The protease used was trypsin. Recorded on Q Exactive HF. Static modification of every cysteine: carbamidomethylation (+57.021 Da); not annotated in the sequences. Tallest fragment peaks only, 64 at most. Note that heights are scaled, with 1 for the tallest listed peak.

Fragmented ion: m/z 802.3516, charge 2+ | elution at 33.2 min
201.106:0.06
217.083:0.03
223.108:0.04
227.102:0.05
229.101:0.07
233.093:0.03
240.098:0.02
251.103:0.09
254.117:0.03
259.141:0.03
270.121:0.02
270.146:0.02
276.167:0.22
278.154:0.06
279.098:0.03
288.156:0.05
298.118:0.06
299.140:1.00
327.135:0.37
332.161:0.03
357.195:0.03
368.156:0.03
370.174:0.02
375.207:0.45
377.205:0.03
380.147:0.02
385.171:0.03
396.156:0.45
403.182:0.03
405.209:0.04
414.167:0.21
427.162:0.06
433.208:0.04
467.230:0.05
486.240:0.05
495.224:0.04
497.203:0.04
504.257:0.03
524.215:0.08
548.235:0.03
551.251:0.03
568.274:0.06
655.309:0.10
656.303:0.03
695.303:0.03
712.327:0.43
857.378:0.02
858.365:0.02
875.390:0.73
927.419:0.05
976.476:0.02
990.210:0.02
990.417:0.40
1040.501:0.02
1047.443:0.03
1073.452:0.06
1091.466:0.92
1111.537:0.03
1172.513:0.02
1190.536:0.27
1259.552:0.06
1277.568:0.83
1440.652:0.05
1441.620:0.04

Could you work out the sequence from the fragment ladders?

The precursor m/z of 802.3516 at charge 2+ translates to a neutral mass of 1602.689 Da.

With water plus a proton (19.018) as the starting point, the y ladder from the C-terminus reads:
y2 276.167: +257.149 = a gap, perhaps E + K, or R + T
y3 405.209: +129.042 = E
y4 568.274: +163.065 = Y
y5 655.309: +87.035 = S
y6 712.327: +57.018 = G
y7 875.390: +163.063 = Y
y8 990.417: +115.027 = D
y9 1091.466: +101.049 = T
y10 1190.536: +99.070 = V
y11 1277.568: +87.032 = S
Subtract the last y ion from the whole peptide (MH+): 326.13 = maybe Y + Y

b series read N-terminus first; origin at a proton (1.007):
b2 327.135: +326.128 = maybe Y + Y
b3 414.167: +87.032 = S

Result: <326.128>SVTDYGSYE<257.149>, incomplete where a mass is shown.

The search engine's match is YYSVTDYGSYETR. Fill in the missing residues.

326.128: YY, 326.127 by calculation
257.149: TR, 257.149 by calculation
Whole peptide: calculated 1602.684 Da, measured 1602.689.

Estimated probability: 99%
Fragment matches: 276.167: y_2 +TR, 405.209: y_3 +E, 568.274: y_4 +Y, 655.309: y_5 +S, 712.327: y_6 +G, 875.390: y_7 +Y, 990.417: y_8 +D, 1091.466: y_9 +T, 1190.536: y_10 +V, 1277.568: y_11 +S, 327.135: b_2 +YY, 414.167: b_3 +S, 259.141: y_2-NH3, 551.251: y_4-NH3, 695.303: y_6-NH3, 857.378: y_7-H2O, 858.365: y_7-NH3, 1073.452: y_9-H2O, 1259.552: y_11-H2O, 396.156: b_3-H2O, 495.224: b_4-H2O, 299.140: a_2, 217.083: int TD, 223.108: int YS-CO, 233.093: int YS-H2O, 251.103: int YS, 270.146: int SVT-H2O, 279.098: int DY, 288.156: int SVT, 380.147: int TDY, 403.182: int SVTD